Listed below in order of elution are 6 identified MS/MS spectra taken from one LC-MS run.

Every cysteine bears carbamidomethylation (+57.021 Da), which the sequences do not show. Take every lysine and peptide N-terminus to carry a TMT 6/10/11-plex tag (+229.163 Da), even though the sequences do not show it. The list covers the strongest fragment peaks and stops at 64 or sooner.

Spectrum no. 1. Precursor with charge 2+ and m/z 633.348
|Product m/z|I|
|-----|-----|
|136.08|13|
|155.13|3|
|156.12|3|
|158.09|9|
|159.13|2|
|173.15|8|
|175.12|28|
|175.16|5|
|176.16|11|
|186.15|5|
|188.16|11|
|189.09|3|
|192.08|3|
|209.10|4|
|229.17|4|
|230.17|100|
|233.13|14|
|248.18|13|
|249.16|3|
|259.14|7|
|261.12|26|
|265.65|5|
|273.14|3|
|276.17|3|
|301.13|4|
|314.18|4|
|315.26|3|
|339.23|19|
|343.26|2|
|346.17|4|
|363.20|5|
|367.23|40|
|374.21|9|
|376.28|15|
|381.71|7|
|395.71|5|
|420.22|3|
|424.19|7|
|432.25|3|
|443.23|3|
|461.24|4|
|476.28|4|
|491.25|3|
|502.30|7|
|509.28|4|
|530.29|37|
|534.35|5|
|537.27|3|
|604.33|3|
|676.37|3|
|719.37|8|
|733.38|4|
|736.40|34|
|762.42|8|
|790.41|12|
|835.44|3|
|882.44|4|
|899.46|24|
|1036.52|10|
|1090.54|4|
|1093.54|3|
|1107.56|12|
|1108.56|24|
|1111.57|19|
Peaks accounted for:
175.12 y1
276.17 y2
363.20 y3
476.28 y4
736.40 y6
899.46 y7
367.23 b1
530.29 b2
790.41 b4
395.71 b4(2+)
158.09 y1-NH3
259.14 y2-NH3
346.17 y3-NH3
719.37 y6-NH3
882.44 y7-NH3
339.23 a1
502.30 a2
762.42 a4
189.09 int ST
233.13 int YP-CO
261.12 int YP
374.21 int PYI
424.19 int YPY
461.24 int PYIS
537.27 int YPYI
136.08 immonium Y
230.17 tag ion
First choice: HYPYISTR 99%
Share of listed intensity explained: 66%
Organism: Mus musculus
Observed mass: 1264.681 Da

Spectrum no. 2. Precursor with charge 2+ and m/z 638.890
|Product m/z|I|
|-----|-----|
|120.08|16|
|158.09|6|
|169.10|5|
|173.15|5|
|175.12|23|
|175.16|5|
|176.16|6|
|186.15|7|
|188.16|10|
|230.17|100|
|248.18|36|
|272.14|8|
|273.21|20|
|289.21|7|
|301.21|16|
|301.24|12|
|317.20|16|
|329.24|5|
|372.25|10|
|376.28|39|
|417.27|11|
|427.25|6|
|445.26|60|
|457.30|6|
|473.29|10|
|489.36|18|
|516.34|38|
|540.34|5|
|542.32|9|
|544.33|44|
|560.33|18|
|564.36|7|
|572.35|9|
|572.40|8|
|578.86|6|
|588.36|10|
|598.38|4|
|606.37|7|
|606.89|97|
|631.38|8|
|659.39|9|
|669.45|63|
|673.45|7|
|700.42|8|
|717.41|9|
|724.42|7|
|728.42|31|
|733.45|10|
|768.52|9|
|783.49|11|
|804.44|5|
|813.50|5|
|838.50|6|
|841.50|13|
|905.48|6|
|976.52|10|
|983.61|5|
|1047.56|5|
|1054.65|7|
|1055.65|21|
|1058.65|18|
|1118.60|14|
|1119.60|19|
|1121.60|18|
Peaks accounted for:
376.28 y1
489.36 y2
733.45 y4
317.20 b1
445.26 b2
544.33 b3
572.40 y3-CH4SO
669.45 y4-CH4SO
768.52 y5-CH4SO
427.25 b2-H2O
724.42 b5-CH4SO
289.21 a1
417.27 a2
516.34 a3
606.89 precursor-CH4SO(2+)
230.17 tag ion
First choice: SQVPM(+15.99)IK 98%
Share of listed intensity explained: 51%
Organism: Mus musculus
Observed mass: 1275.765 Da
Probable co-eluting peptide: AATSPALFNR, charge 2, m/z 638.87; its peaks: y1 175.12, b2 372.25, b3 473.29, b4 560.33, y6 717.41, b6 728.42, y7 804.44, b7 841.50, y8 905.48, y9 976.52

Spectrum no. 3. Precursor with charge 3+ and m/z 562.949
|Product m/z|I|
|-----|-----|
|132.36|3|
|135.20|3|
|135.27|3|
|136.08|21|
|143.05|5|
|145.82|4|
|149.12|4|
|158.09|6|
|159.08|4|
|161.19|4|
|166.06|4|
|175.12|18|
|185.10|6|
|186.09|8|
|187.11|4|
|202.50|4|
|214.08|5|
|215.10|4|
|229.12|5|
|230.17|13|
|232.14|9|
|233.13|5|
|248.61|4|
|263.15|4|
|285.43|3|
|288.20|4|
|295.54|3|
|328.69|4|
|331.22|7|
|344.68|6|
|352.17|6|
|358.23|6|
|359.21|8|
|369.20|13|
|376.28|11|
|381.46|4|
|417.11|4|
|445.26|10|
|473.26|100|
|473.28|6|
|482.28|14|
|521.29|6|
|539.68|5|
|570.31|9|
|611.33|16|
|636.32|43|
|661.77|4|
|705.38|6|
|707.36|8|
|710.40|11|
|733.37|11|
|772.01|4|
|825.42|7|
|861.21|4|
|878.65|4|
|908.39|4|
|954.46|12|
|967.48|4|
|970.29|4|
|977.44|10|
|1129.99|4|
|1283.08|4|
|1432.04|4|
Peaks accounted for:
175.12 y1
232.14 y2
369.20 y3
185.10 y3(2+)
482.28 y4
611.33 y5
710.40 y6
825.42 y7
954.46 y8
359.21 b1
473.26 b2
570.31 b3
733.37 b4
977.44 b6
158.09 y1-NH3
352.17 y3-NH3
331.22 a1
445.26 a2
705.38 a4
187.11 int DV-CO
215.10 int DV
229.12 int VE
136.08 immonium Y
230.17 tag ion
First choice: ENPYEDVELHGR 99%
Share of listed intensity explained: 60%
Organism: Mus musculus
Observed mass: 1685.825 Da

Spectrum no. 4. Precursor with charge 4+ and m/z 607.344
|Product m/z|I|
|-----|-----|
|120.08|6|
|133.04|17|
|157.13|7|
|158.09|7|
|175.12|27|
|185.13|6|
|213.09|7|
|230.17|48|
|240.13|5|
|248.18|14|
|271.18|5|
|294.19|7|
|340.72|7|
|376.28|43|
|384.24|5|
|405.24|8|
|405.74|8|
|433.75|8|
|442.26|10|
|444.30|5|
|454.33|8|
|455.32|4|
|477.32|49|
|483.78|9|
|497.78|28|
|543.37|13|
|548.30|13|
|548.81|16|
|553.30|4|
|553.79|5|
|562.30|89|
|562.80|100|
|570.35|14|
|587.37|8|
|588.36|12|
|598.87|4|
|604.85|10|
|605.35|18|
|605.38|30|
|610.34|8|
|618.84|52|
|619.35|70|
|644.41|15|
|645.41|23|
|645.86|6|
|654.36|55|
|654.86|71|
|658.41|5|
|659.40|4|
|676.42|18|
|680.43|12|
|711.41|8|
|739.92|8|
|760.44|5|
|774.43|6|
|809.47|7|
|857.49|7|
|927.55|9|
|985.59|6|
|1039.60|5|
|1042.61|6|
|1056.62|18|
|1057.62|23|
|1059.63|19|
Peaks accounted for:
376.28 y1
477.32 y2
605.38 y3
676.42 y4
444.30 b2
543.37 b3
680.43 b4
340.72 b4(2+)
809.47 b5
405.24 b5(2+)
433.75 b6(2+)
497.78 b7(2+)
562.30 b8(2+)
618.84 b9(2+)
654.36 b10(2+)
587.37 y3-H2O
588.36 y3-NH3
294.19 y3-H2O(2+)
658.41 y4-H2O
659.40 y4-NH3
553.30 b8-H2O(2+)
610.34 b9-NH3(2+)
157.13 int LA-CO
185.13 int LA
133.04 immonium C(cam)
230.17 tag ion
405.74 b5(2+)+i
553.79 b8-H2O(2+)+i
562.80 b8(2+)+i
619.35 b9(2+)+i
654.86 b10(2+)+i
First choice: LTVHEGQELALGCLAQTK 99%
Share of listed intensity explained: 70%
Organism: Mus musculus
Observed mass: 2425.347 Da

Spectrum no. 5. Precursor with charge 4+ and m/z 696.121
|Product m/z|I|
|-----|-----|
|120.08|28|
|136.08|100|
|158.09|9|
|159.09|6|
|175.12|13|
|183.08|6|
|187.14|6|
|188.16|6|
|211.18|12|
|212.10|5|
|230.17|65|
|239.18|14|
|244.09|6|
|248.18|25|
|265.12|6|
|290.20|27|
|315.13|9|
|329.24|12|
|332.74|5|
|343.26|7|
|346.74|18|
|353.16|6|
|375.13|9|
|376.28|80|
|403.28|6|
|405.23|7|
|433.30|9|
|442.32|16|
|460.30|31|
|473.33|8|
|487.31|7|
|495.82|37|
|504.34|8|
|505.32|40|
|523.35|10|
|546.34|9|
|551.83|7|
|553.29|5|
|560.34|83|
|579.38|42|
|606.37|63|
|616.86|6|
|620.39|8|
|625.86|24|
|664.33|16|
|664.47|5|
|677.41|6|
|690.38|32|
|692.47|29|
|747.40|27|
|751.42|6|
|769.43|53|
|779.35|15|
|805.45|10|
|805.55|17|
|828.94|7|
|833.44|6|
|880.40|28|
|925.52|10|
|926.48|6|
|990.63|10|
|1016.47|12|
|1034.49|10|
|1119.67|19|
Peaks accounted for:
376.28 y1
505.32 y2
606.37 y3
769.43 y4
925.52 y6
329.24 b1
442.32 b2
579.38 b3
290.20 b3(2+)
692.47 b4
346.74 b4(2+)
805.55 b5
403.28 b5(2+)
460.30 b6(2+)
990.63 b7
495.82 b7(2+)
1119.67 b8
560.34 b8(2+)
625.86 b9(2+)
690.38 b10(2+)
747.40 b11(2+)
828.94 b12(2+)
487.31 y2-H2O
751.42 y4-H2O
551.83 b8-NH3(2+)
616.86 b9-H2O(2+)
664.47 a4
244.09 int EN
265.12 int YT
315.13 int NAE
375.13 int MEN
136.08 immonium Y
230.17 tag ion
First choice: VIHIINAEMENYEAGVYTEK 99%
Share of listed intensity explained: 74%
Organism: Mus musculus
Observed mass: 2780.455 Da

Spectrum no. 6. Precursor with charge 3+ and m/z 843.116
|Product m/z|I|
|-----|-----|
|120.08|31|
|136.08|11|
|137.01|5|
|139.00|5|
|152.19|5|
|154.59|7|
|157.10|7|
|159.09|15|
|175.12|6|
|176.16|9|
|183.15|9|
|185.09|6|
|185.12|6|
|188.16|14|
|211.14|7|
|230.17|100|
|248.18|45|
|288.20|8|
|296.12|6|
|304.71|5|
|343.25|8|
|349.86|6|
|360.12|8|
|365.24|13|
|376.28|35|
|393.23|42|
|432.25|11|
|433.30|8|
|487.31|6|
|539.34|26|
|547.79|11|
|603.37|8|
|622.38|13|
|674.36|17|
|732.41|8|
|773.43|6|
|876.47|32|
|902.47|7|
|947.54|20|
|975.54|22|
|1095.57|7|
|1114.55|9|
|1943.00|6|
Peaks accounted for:
376.28 y1
539.34 y2
393.23 b1
603.37 b3
732.41 b4
876.47 b6
975.54 b7
622.38 y3-CH4SO
365.24 a1
947.54 a7
360.12 int PM(+15.99)D
136.08 immonium Y
230.17 tag ion
First choice: YPLESGVPLPSPM(+15.99)DLM(+15.99)YK 90%
Share of listed intensity explained: 53%
Observed mass: 2526.326 Da

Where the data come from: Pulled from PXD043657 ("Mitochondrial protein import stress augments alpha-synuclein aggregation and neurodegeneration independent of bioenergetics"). Sampled organism(s): Mus musculus. Recorded for this sample: material: spinal cord, Triton X-100 insoluble fraction; extract: 0.5% Triton X-100 insoluble fraction. Protease used: trypsin. Acquisition instrument: Orbitrap Fusion Lumos.